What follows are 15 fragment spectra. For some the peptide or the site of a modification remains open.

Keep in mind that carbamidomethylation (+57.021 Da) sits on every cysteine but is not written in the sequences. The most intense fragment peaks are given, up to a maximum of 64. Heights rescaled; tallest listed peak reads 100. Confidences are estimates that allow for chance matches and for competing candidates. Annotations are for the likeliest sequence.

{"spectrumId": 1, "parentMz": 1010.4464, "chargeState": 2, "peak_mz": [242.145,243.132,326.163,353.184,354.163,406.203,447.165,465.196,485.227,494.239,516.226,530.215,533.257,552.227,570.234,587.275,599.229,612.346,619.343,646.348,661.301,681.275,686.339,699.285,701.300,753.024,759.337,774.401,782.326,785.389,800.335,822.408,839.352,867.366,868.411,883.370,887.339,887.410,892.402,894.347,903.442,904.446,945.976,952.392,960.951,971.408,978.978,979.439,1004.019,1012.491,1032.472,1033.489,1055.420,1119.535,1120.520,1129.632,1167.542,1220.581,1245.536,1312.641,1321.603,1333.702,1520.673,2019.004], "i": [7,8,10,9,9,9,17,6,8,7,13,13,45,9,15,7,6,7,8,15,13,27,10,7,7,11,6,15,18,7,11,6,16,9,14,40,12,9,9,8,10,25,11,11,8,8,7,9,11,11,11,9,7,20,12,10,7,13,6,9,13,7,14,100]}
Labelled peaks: 354.16 (b(3)), 465.20 (b(4)-18), 516.23 (y(4)-17), 533.26 (y(4)), 552.23 (b(5)-18), 570.23 (b(5)), 646.35 (y(5)), 661.30 (y(11)^2), 681.28 (b(6)-18), 699.29 (b(6)), 774.40 (y(6)), 782.33 (b(7)-18), 800.34 (b(7)), 883.37 (b(8)-18), 903.44 (y(7)), 1032.47 (y(8)), 1119.54 (y(9)), 1220.58 (y(10)), 1321.60 (y(11)), 1520.67 (y(13)-17)
Best candidate: (pyro)-QEIESETTSEEQIQEEK
Confidence: near certain, 99%
Not ruled out: nothing close
Modifications: cyclisation to pyroglutamate on the N-terminus
Chemical formula: C82H130N20O39
Monoisotopic mass: 2018.8804 Da
Precursor error: -1.1 ppm
Taxon: Homo sapiens

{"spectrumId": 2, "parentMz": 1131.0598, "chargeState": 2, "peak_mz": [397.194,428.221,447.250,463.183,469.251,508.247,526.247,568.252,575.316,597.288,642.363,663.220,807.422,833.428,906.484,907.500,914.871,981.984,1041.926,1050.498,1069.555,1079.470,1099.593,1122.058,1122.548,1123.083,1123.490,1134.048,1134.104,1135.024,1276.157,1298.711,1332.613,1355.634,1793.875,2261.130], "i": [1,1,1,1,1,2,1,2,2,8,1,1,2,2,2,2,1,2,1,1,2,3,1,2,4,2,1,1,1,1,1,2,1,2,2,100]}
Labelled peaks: 575.32 (y(5)), 597.29 (b(6)), 807.42 (b(8)), 906.48 (b(9)), 1069.56 (b(10)), 1079.47 (y(9)), 1122.06 (precursor-18^2), 1122.55 (precursor-17^2), 1355.63 (y(11)), 1793.88 (y(15))
Best candidate: APEGIEPLVYLCQTDTEAVR
Confidence: very likely, 90%
Not ruled out: nothing close
Modifications: only the fixed ones
Chemical formula: C98H157N25O34S
Monoisotopic mass: 2260.1045 Da
Precursor error: +0.2 ppm
Taxon: Homo sapiens

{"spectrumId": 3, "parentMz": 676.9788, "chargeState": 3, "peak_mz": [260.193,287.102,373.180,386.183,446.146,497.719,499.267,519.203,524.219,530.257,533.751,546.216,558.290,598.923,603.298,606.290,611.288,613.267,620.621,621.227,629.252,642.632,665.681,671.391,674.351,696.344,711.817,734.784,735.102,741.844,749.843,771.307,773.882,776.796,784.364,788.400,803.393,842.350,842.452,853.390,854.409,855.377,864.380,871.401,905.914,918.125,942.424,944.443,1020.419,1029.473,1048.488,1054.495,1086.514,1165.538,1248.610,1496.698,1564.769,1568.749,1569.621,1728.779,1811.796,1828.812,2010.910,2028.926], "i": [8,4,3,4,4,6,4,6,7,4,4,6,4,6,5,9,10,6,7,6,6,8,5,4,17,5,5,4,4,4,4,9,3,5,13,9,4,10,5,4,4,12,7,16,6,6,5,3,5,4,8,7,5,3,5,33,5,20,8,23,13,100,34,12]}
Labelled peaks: 260.19 (y(2)), 386.18 (y(6)-17^2), 519.20 (int TCAW), 546.22 (int CAWQ), 784.36 (y(12)^2), 788.40 (y(6)), 855.38 (y(13)-18^2), 864.38 (y(13)^2), 905.91 (y(14)-18^2), 1054.50 (y(8)), 1165.54 (y(9)-17), 1496.70 (y(11)), 1811.80 (y(14)-17), 1828.81 (y(14)), 2028.93 (precursor)
Best candidate: SLTCAWQQHEDHFELK
Confidence: very likely, 90%
Not ruled out: nothing close
Modifications: only the fixed ones
Chemical formula: C89H129N25O28S
Monoisotopic mass: 2027.9160 Da
Precursor error: -0.7 ppm
Taxon: Homo sapiens

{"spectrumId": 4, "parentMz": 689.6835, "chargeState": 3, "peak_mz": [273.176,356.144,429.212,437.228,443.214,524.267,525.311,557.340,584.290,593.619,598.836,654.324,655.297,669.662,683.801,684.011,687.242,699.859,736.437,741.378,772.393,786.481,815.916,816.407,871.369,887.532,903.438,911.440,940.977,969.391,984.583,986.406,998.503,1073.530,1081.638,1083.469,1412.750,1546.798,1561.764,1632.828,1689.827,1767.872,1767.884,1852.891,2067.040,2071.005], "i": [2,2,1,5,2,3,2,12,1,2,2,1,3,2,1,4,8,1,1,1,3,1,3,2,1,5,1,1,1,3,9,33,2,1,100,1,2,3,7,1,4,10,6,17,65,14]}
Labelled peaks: 437.23 (b(3)), 524.27 (b(4)), 557.34 (y(5)), 598.84 (y(11)^2), 655.30 (b(5)), 684.01 (precursor-17^3), 772.39 (y(14)^2), 786.48 (y(7)), 815.92 (y(15)^2), 871.37 (b(7)), 887.53 (y(8)), 911.44 (b(16)^2), 940.98 (y(17)^2), 984.58 (y(9)), 986.41 (b(8)), 1081.64 (y(10)), 1083.47 (b(9)), 1412.75 (y(13)), 1767.87 (y(16)), 2067.04 (precursor)
Best candidate: WLHSMTDDPPTTKPLTAR
Confidence: near certain, 99%
Not ruled out: nothing close
Modifications: none
Chemical formula: C91H143N25O28S
Monoisotopic mass: 2066.0255 Da
Precursor error: +1.5 ppm
Taxon: Homo sapiens

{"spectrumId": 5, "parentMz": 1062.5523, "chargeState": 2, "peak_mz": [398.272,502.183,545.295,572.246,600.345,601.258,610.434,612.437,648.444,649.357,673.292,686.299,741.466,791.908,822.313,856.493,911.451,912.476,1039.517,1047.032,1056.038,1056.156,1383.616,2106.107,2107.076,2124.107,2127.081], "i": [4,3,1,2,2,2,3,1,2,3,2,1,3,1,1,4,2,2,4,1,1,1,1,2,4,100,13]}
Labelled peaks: 398.27 (b(4)), 545.30 (y(5)-17), 610.43 (b(6)), 649.36 (y(6)), 741.47 (b(7)), 856.49 (b(8)), 911.45 (y(8)), 1039.52 (y(10)), 1383.62 (y(13)), 2124.11 (precursor)
Best candidate: KVAVVLMDTQGAFDSQSTVK
Confidence: very likely, 90%
Not ruled out: nothing close
Modifications: none
Chemical formula: C92H154N24O31S
Monoisotopic mass: 2123.0933 Da
Precursor error: -1.5 ppm
Taxon: Homo sapiens

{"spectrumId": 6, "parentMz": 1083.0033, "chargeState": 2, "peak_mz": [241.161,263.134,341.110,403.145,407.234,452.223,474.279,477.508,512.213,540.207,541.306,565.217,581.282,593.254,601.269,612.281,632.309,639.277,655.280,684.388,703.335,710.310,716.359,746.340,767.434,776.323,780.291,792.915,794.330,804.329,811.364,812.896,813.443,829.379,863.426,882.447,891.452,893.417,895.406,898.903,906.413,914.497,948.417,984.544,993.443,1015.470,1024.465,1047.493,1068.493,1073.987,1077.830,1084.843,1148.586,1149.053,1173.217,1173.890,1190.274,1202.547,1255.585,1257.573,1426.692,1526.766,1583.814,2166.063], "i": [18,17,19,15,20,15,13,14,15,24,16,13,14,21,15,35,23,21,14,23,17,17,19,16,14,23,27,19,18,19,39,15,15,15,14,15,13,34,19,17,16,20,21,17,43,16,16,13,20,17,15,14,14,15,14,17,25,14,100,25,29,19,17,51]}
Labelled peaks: 639.28 (b(5)), 794.33 (b(7)-17), 811.36 (b(7)), 893.42 (b(8)-17), 1024.47 (y(17)-18^2), 1073.99 (precursor-18^2), 1255.59 (y(10))
Best candidate: VFNDYTAVPDLYFENAMR
Confidence: toss-up, 60%
Not ruled out: nothing close

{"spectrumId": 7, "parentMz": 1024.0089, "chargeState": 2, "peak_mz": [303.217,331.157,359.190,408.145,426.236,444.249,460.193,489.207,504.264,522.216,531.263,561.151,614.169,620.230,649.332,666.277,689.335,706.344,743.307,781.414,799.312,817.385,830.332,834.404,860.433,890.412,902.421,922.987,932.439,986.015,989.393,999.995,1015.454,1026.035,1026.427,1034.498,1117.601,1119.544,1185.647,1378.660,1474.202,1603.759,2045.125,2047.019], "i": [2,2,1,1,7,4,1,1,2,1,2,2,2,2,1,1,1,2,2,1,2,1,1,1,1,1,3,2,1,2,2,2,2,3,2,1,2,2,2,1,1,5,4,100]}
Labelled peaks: 303.22 (y(2)), 331.16 (b(3)), 426.24 (b(4)-18), 444.25 (b(4)), 649.33 (y(6)), 689.34 (y(13)^2), 706.34 (y(7)), 817.39 (y(8)-17), 834.40 (y(8)), 922.99 (y(17)^2), 1117.60 (y(11)), 1603.76 (y(15)), 2047.02 (precursor)
Best candidate: SDKLPEEMGLLQGSSGDKR
Confidence: near certain, 99%
Not ruled out: nothing close
Modifications: none
Chemical formula: C84H143N25O32S
Monoisotopic mass: 2046.0052 Da
Precursor error: -0.9 ppm
Taxon: Homo sapiens

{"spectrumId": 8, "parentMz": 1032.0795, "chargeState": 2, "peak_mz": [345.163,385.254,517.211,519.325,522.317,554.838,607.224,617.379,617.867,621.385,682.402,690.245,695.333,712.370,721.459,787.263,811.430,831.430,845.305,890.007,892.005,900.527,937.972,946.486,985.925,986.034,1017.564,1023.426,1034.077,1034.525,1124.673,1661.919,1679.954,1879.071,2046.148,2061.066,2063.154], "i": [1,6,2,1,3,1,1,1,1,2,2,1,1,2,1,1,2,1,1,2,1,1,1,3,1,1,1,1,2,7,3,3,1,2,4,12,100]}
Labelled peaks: 385.25 (y(3)), 522.32 (y(4)), 621.39 (y(5)), 682.40 (b(7)), 811.43 (b(8)), 831.43 (b(16)-17^2), 890.01 (y(16)^2), 1124.67 (y(10)), 1661.92 (y(15)-18), 1679.95 (y(15)), 2063.15 (precursor)
Best candidate: NAVVQGLEQPHGLVVHPLR
Confidence: very likely, 90%
Not ruled out: nothing close
Modifications: none
Chemical formula: C92H151N29O25
Monoisotopic mass: 2062.1436 Da
Precursor error: +0.4 ppm
Taxon: Homo sapiens

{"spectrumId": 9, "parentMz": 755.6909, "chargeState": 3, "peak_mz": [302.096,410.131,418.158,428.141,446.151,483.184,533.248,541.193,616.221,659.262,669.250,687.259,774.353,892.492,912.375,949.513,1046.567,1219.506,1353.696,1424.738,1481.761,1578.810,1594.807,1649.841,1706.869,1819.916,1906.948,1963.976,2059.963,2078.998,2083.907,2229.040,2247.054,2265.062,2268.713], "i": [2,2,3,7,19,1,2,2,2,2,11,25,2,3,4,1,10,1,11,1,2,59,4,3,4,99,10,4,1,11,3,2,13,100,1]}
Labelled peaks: 1046.57 (y(10)), 1219.51 (b(11)), 2265.06 (precursor)
Best candidate: DTYNPAASDFHLQAMIQSAGK
Confidence: toss-up, 60%
Not ruled out: nothing close

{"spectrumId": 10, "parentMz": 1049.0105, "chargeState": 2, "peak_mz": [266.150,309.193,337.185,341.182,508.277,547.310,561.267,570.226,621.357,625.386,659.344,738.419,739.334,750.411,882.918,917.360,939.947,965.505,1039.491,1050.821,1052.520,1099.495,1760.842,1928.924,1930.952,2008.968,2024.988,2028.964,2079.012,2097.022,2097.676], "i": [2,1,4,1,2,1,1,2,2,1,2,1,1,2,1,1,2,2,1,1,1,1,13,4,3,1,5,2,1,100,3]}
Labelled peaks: 266.15 (b(3)), 309.19 (a(4)), 337.19 (b(4)), 508.28 (y(4)), 621.36 (y(5)), 659.34 (b(8)), 750.41 (y(6)), 1760.84 (y(18)), 1928.92 (y(20)), 2008.97 (y(21)-17), 2097.02 (precursor)
Best candidate: APPAPGPASGGSGEVDELFDVK
Confidence: very likely, 90%
Not ruled out: nothing close
Modifications: none
Chemical formula: C92H141N23O33
Monoisotopic mass: 2096.0062 Da
Precursor error: +0.1 ppm
Taxon: Homo sapiens

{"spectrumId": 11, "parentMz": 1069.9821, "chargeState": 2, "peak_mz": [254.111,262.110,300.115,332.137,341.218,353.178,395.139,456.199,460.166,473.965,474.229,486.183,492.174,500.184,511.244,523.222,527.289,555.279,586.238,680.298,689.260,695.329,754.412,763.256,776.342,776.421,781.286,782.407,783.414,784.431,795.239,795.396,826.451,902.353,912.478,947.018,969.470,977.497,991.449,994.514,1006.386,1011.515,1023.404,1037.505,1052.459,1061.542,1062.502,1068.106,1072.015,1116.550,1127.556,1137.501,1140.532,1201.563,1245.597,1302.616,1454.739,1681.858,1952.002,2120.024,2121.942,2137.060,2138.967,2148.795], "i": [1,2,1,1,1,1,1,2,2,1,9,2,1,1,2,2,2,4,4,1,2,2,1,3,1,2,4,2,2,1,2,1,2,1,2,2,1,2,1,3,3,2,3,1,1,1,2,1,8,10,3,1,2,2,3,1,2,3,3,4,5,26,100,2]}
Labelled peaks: 776.42 (y(8)), 781.29 (b(6)), 1006.39 (b(8)-17), 1023.40 (b(8)), 1116.55 (y(11)), 1245.60 (y(12)), 2138.97 (precursor)
Best candidate: TEECNFLEPENVGGGPPHR
Confidence: toss-up, 60%
Not ruled out: nothing close

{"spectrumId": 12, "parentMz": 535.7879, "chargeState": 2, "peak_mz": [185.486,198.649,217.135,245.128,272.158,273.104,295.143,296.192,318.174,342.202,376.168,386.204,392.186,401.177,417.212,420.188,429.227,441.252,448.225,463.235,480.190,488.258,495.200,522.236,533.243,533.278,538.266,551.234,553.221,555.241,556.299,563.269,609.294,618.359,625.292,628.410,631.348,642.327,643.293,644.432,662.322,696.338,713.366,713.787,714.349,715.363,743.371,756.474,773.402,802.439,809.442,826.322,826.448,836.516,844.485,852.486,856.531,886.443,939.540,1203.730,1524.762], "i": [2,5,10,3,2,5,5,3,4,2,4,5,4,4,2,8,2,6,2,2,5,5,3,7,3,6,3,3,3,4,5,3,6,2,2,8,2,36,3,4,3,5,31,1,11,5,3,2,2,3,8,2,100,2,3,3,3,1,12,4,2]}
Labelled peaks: 217.14 (a(2)), 295.14 (int FF), 386.20 (int LASN), 420.19 (int ASNF), 441.25 (y(3)), 538.27 (y(4)-17), 642.33 (y(5)), 696.34 (y(6)-17), 713.37 (y(6)), 826.45 (y(7)), 939.54 (y(8))
Best candidate: MILASNFFK
Confidence: near certain, 99%
Not ruled out: nothing close
Modifications: none
Chemical formula: C51H79N11O12S
Monoisotopic mass: 1069.5630 Da
Precursor error: -1.7 ppm
Taxon: Homo sapiens

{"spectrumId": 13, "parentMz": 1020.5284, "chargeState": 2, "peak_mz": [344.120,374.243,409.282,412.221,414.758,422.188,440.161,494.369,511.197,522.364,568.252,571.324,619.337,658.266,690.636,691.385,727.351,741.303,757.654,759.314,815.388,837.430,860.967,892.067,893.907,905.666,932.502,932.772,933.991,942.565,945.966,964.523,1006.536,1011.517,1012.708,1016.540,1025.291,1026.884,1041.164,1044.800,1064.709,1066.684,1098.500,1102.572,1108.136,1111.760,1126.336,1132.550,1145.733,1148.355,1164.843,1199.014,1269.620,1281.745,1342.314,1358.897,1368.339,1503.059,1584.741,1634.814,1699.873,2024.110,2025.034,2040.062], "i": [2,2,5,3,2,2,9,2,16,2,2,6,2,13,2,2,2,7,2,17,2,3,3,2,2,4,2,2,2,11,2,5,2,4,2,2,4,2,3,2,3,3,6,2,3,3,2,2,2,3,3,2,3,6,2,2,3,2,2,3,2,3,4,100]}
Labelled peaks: 374.24 (y(3)), 440.16 (b(3)), 511.20 (b(4)), 619.34 (y(6)), 658.27 (b(5)), 741.30 (b(6)-18), 759.31 (b(6)), 860.97 (y(16)-17^2), 933.99 (y(17)^2), 942.57 (y(9)), 1011.52 (precursor-18^2), 1098.50 (b(9)), 1281.75 (y(12)), 2040.06 (precursor)
Best candidate: (ac)-MEHAFTPLEPLLSTGNLK
Confidence: very likely, 90%
Not ruled out: nothing close
Modifications: acetylation on the N-terminus
Chemical formula: C92H146N22O28S
Monoisotopic mass: 2039.0398 Da
Precursor error: +1.2 ppm
Taxon: Homo sapiens

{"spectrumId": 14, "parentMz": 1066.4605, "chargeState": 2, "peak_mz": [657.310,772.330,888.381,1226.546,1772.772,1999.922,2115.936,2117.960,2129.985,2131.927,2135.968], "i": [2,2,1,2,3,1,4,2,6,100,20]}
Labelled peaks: 657.31 (y(5)), 772.33 (y(6)), 888.38 (b(8)-18), 1226.55 (y(10)), 1772.77 (y(15)), 2131.93 (precursor)
Best candidate: LMDHGQSHPEDIDMYSTR
Confidence: toss-up, 60%
Not ruled out: nothing close

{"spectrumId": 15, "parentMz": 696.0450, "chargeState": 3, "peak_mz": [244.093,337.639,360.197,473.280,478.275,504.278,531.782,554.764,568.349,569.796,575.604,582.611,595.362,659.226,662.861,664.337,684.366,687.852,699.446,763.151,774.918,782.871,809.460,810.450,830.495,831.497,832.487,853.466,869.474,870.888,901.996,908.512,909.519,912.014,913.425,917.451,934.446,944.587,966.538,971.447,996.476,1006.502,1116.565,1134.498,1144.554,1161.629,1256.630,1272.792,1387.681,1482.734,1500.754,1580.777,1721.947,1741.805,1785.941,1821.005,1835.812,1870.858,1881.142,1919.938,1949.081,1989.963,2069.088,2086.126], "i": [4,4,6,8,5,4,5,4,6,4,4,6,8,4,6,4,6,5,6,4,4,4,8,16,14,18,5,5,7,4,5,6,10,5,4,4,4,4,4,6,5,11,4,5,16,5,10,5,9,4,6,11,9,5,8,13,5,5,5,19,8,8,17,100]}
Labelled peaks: 360.20 (y(3)), 473.28 (y(4)), 478.28 (b(4)), 699.45 (y(6)), 830.50 (y(7)), 902.00 (y(16)-18^2), 966.54 (y(17)-17^2), 1006.50 (b(9)), 1256.63 (b(11)), 1387.68 (b(12)), 1482.73 (b(13)-18), 1500.75 (b(13)), 1721.95 (y(15)), 1821.01 (y(16)), 1949.08 (y(17)), 2086.13 (precursor)
Best candidate: HQVIIGDENHLMLIINAR
Confidence: near certain, 99%
Not ruled out: nothing close
Modifications: none
Chemical formula: C91H152N28O26S
Monoisotopic mass: 2085.1153 Da
Precursor error: -1.0 ppm
Taxon: Homo sapiens

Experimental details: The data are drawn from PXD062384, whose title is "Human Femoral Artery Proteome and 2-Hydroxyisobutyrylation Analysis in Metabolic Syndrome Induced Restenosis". Source species: Homo sapiens. Peptides were generated by digestion with trypsin. Instrument = timsTOF Pro. Multiply charged fragments may be listed at their singly charged m/z, since the data were charge-deconvoluted.